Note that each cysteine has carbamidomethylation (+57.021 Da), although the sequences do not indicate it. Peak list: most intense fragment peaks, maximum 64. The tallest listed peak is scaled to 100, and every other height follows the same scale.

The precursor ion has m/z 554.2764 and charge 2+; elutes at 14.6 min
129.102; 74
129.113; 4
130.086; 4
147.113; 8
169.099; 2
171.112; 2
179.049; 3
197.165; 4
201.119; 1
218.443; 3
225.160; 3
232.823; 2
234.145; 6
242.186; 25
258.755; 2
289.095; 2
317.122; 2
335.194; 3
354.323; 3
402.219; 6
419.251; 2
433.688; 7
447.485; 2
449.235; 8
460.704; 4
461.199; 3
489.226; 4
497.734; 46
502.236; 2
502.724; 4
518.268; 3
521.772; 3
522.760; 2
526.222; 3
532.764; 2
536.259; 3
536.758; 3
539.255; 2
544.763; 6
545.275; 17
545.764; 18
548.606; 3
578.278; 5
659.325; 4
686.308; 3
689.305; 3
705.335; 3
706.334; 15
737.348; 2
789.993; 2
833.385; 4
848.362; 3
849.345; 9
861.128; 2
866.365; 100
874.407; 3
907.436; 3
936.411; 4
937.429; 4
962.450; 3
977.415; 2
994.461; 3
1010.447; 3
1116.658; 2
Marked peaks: 129.102 -> y(1)-H2O, 130.086 -> y(1)-NH3, 147.113 -> y(1), 225.160 -> b(2)-NH3, 234.145 -> y(2), 242.186 -> b(2), 289.095 -> int(CQ), 335.194 -> y(3), 402.219 -> b(3), 433.688 -> y(7)++, 449.235 -> y(4), 489.226 -> y(8)-NH3++, 497.734 -> y(8)++, 545.275 -> p-H2O++, 545.764 -> p-NH3++, 578.278 -> y(5), 659.325 -> b(5), 689.305 -> y(6)-NH3, 706.334 -> y(6), 848.362 -> y(7)-H2O, 849.345 -> y(7)-NH3, 866.365 -> y(7), 874.407 -> b(7), 994.461 -> y(8)
Possible identities: {"LKCQENTSK": "99%"}
PTMs: only the fixed ones
Calculated mass: 1106.5390 Da
Mass error: -0.7 ppm
Bond coverage: 8 of 8

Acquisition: Sample conditions: run type: standard. The data were collected using HCD fragmentation. Sample: chemically synthesised peptides.